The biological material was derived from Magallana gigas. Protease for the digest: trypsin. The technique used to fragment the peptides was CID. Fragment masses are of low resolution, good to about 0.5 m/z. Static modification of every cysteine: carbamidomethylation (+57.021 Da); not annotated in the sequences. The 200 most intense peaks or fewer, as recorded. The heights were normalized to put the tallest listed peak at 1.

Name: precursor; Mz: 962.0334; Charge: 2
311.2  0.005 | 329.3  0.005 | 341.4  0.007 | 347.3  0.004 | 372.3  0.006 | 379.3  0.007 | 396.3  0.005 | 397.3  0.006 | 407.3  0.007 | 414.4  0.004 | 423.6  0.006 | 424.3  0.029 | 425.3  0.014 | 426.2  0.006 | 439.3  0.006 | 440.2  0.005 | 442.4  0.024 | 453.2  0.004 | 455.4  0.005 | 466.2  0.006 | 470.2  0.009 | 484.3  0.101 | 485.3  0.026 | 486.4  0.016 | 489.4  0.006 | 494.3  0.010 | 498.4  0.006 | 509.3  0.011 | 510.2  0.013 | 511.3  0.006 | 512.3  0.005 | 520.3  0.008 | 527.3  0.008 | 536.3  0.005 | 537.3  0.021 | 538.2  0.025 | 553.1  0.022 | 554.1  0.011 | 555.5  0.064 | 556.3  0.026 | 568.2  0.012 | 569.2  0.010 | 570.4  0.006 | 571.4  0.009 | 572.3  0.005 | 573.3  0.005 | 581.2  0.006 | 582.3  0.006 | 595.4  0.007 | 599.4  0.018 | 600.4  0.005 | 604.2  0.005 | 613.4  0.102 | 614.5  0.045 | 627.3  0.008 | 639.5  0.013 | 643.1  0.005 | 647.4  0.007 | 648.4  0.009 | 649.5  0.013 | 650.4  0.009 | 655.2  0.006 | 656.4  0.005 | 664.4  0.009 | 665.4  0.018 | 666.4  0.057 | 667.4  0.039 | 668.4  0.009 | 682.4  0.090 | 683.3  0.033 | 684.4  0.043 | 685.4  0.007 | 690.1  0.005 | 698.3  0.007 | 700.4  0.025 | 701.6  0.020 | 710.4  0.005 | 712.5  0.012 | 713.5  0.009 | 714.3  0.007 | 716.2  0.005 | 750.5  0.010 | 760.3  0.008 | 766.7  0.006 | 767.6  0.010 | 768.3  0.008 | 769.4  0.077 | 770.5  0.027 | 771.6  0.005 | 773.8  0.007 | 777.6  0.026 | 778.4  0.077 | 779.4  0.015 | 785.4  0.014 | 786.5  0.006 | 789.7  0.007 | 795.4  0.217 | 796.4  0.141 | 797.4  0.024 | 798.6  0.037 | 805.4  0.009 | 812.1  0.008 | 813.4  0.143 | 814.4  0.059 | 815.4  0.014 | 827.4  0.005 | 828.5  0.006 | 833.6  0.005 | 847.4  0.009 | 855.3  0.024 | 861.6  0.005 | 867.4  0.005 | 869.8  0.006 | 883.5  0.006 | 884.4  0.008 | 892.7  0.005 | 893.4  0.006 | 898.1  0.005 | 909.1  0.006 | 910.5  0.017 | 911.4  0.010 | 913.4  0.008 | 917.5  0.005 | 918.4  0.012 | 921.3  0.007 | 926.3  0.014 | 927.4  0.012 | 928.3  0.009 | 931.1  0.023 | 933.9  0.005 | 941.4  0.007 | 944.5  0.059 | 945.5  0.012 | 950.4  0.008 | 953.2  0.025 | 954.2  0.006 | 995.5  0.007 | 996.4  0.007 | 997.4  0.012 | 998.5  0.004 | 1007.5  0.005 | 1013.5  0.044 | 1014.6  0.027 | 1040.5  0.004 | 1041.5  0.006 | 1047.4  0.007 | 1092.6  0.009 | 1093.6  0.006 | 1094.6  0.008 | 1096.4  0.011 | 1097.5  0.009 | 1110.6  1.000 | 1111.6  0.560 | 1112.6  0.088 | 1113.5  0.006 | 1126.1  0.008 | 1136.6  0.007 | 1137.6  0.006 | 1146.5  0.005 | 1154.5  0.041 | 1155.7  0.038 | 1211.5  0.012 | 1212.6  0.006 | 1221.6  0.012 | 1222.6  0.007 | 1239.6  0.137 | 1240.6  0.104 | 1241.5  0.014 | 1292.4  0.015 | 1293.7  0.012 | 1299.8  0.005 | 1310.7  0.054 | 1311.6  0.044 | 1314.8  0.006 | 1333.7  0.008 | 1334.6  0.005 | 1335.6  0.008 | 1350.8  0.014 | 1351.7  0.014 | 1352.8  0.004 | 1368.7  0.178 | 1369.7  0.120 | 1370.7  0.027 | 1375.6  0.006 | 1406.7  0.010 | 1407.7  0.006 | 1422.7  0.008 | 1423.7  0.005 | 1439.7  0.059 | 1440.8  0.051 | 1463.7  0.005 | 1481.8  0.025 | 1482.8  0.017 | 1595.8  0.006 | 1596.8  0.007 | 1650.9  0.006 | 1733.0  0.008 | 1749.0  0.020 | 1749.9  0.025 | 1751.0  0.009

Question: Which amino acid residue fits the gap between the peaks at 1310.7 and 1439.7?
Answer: The step is 129.0; glutamate (E) has residue mass 129.0 and matches it.

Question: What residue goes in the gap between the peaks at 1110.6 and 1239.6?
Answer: They sit 129.0 apart, and that matches glutamate (E) (residue mass 129.0).

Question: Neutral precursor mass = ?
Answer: Applying (m/z − 1.00728) × 2 yields 1922.052 Da.

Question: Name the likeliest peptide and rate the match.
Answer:
1. LTINIEEPPFGVEPLVR, probability 99%

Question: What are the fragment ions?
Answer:
- b4-H2O+, 424.3
- b4+, 442.4
- y4+, 484.3
- y4+ isotope, 485.3
- b5-H2O+, 537.3
- b5-NH3+, 538.2
- y5+, 613.4
- y5+ isotope, 614.5
- b6-H2O+, 666.4
- b6+, 684.4
- b6+ isotope, 685.4
- y7+, 769.4
- y7+ isotope, 770.5
- b7-H2O+, 795.4
- y14++, 798.6
- b7+, 813.4
- b7+ isotope, 814.4
- prec-H2O++, 953.2
- y9+, 1013.5
- y9+ isotope, 1014.6
- y10+, 1110.6
- y10+ isotope, 1111.6
- b10+, 1154.5
- y11+, 1239.6
- y11+ isotope, 1240.6
- b12+, 1310.7
- b12+ isotope, 1311.6
- y12+, 1368.7
- y12+ isotope, 1369.7
- b13+, 1439.7
- b13+ isotope, 1440.8
- y13+, 1481.8
- y13+ isotope, 1482.8

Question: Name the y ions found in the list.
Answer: y4, y5, y7, y9, y10, y11, y12, y13 and y14.

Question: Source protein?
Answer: CARD domain-containing protein (A0A8W8LDB1), residues 1399 to 1415 (shared; other genes: 2).

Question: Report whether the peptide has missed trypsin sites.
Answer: None were missed.